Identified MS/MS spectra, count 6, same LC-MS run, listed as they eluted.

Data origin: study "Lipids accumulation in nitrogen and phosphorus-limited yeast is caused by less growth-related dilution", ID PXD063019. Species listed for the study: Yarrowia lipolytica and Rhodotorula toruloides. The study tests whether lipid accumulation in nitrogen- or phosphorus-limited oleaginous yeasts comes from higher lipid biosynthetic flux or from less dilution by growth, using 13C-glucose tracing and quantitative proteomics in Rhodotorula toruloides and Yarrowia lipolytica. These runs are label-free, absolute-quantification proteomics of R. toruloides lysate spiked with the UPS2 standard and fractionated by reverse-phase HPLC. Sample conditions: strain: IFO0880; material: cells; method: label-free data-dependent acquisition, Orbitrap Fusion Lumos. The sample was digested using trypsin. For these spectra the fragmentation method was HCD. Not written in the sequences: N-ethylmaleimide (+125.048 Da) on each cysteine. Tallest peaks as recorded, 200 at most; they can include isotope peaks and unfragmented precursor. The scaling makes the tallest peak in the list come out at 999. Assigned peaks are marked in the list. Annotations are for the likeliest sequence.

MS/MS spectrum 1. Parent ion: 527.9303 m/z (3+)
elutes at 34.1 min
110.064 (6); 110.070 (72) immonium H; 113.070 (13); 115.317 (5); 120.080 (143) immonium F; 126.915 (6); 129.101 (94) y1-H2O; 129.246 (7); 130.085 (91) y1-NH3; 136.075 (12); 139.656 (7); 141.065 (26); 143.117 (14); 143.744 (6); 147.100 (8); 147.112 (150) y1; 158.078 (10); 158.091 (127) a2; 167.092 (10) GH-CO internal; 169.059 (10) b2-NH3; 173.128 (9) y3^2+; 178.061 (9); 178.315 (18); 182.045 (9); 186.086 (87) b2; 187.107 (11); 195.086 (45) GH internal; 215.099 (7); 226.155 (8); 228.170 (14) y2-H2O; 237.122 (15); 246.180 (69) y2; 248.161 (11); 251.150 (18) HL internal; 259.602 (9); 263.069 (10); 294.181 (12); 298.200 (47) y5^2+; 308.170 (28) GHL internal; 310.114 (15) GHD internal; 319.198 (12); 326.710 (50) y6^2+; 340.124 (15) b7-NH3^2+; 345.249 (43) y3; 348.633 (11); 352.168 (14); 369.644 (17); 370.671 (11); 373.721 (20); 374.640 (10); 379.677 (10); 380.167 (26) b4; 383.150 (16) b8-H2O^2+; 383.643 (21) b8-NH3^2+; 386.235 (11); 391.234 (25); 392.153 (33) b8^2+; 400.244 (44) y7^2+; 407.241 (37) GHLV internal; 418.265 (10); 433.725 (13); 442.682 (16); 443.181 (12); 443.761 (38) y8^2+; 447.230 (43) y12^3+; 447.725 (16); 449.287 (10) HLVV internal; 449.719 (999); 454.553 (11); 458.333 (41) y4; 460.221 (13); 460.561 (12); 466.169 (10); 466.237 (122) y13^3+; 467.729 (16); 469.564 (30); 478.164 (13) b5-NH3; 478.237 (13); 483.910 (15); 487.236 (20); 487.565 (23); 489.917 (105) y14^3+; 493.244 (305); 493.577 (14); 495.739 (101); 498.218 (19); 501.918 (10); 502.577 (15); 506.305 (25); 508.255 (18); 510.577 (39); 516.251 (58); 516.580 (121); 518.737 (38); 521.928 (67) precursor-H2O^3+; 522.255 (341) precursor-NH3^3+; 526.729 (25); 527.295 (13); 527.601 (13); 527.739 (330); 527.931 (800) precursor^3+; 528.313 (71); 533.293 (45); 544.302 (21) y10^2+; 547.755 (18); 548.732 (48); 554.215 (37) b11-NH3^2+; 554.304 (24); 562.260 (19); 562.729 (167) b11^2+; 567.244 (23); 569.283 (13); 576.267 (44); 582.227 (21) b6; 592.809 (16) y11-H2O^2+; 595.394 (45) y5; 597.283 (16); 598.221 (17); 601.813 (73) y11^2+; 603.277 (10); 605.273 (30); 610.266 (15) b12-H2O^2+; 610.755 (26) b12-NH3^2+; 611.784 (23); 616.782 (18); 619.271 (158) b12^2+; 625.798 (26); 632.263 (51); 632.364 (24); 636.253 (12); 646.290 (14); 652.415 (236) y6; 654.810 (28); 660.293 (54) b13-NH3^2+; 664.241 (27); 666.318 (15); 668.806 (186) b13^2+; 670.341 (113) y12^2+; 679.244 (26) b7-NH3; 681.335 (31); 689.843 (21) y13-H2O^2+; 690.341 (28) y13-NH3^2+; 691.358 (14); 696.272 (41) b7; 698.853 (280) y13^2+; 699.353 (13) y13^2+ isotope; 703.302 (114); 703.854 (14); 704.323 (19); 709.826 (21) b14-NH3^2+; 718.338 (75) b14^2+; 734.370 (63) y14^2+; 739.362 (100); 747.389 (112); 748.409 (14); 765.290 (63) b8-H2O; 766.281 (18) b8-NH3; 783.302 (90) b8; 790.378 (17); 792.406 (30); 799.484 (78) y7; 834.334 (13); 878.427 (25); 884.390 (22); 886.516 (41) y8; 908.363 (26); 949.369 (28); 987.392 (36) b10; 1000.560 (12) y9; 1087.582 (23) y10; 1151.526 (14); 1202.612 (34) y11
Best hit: NAGHDSNSFGHLVVK
Estimated confidence: 99%
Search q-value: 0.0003

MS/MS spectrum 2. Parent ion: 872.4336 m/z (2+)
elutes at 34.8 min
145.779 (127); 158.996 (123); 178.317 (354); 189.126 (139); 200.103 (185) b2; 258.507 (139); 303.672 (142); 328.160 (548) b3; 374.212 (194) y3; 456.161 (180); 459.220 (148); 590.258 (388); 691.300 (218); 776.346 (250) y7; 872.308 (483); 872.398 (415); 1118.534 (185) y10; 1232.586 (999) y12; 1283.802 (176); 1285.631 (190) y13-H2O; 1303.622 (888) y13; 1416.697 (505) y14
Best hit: AQQIAGGTQLSEADAQR
Estimated confidence: 90%
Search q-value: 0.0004

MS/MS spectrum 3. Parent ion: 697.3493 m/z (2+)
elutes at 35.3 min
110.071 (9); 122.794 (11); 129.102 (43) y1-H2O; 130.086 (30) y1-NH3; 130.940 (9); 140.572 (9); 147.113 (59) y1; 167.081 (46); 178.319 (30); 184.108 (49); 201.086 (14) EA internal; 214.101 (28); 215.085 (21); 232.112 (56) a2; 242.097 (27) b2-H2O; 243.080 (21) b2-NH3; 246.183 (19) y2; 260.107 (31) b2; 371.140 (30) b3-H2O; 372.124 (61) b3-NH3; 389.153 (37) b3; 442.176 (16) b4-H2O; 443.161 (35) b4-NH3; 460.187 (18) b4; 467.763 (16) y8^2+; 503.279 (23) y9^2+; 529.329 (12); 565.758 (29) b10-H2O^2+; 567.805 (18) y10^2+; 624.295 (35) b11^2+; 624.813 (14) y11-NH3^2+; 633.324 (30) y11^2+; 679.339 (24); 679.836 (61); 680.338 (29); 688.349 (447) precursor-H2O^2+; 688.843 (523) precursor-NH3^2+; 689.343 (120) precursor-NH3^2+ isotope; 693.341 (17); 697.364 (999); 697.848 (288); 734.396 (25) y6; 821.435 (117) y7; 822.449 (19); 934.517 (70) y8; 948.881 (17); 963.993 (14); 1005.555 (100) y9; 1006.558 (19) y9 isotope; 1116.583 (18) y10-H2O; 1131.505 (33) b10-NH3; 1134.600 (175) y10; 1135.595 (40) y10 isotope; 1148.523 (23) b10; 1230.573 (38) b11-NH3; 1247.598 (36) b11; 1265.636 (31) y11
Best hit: QMEALSNRMSVK
Estimated confidence: 99%
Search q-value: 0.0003

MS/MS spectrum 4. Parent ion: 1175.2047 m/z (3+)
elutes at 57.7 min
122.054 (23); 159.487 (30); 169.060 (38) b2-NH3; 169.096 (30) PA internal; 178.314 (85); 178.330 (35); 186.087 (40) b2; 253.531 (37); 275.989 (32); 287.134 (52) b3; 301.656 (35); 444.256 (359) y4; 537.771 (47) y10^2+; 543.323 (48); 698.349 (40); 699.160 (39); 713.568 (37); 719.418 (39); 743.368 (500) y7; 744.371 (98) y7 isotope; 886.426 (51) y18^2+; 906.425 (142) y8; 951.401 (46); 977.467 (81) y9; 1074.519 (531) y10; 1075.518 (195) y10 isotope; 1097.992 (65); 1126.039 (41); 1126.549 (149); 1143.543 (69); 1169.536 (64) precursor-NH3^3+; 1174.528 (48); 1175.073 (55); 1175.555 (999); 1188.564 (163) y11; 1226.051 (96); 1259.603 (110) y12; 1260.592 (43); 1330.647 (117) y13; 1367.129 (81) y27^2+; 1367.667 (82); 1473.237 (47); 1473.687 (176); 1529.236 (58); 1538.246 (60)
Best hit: GQTYEPDPAAFHSTSYPSTGVAANPAYPSDPTAR
Estimated confidence: 90%
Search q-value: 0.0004

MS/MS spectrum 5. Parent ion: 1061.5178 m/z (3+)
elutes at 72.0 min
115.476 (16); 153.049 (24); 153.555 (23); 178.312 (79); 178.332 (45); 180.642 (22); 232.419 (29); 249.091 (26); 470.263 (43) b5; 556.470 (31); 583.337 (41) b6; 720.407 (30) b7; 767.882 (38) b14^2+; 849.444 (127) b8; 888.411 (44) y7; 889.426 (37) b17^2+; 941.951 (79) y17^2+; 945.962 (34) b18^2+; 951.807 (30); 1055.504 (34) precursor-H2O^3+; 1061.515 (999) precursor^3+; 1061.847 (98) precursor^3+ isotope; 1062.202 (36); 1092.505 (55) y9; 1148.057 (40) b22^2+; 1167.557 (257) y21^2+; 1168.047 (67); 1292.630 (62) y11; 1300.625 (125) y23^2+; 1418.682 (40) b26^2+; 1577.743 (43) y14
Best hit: AVVEAIHEPPQEPHADGITVGFPWEEEAK
Estimated confidence: 90%
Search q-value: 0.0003

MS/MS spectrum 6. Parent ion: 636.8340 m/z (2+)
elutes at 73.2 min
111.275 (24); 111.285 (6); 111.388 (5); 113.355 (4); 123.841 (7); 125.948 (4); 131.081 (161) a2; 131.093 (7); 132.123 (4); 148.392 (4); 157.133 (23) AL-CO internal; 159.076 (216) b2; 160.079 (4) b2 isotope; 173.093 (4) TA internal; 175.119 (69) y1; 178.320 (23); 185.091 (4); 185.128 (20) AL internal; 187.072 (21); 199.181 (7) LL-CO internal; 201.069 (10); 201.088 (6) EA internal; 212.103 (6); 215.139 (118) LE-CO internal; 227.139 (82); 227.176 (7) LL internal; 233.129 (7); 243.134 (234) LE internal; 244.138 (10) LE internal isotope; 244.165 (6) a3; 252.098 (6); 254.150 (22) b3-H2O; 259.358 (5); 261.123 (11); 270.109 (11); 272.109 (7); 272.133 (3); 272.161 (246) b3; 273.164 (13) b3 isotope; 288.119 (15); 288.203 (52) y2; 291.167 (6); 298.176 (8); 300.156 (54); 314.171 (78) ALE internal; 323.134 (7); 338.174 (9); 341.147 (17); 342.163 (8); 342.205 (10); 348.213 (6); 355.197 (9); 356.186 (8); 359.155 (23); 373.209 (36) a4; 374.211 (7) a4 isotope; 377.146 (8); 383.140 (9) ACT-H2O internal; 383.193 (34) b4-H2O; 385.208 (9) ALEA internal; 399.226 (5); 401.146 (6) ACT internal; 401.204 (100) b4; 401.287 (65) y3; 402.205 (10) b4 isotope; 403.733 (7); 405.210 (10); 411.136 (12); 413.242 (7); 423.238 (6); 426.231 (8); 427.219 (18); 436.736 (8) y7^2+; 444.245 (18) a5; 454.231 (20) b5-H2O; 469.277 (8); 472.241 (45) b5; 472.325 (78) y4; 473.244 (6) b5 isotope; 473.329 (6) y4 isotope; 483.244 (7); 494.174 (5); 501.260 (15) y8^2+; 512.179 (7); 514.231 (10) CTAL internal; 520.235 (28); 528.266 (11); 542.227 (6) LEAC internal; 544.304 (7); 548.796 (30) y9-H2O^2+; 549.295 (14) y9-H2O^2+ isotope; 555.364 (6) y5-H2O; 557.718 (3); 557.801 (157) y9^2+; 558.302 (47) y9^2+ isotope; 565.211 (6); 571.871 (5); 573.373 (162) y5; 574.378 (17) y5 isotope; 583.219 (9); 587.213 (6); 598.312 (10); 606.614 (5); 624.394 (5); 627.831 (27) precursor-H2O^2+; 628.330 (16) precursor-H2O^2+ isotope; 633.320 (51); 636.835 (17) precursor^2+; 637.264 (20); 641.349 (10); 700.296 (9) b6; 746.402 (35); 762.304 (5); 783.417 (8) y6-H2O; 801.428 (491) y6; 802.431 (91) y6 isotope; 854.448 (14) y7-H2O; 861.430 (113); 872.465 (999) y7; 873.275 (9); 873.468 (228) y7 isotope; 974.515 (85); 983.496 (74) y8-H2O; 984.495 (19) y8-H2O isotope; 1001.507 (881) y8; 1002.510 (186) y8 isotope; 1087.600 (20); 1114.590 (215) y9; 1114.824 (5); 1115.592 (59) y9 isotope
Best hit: SALEACTALLR
Estimated confidence: 99%
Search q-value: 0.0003
Likely co-fragmented peptide: GEILDILDNSGK, charge 2, m/z 637.33; its peaks: b2 187.07, y3 291.17, b3 300.16, y4 405.21, b4 413.24, y5 520.24, b5 528.27, y6 633.32, b6 641.35, y7 746.40, y8 861.43, y9 974.52, y10 1087.60